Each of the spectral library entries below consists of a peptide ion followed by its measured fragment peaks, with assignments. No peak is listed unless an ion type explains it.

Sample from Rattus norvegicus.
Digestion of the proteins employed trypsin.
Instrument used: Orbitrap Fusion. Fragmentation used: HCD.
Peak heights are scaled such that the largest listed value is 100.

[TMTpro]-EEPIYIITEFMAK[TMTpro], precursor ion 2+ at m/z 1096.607
120.0809 14 imm. F
136.0758 15 imm. Y
305.2144 59 tag ion
374.2072 36 int PIY
406.2628 16 a1
434.2570 81 b1
451.3203 95 y1
487.2920 18 int PIYI
522.3566 43 y2
535.3051 37 a2
563.2994 100 b2
653.3960 37 y3
660.3519 27 b3
745.4408 34 a4
773.4373 51 b4
908.5048 28 a5
936.5001 49 b5
1030.5537 25 y6
1049.5818 34 b6
1162.6680 27 b7
Certainty: near certain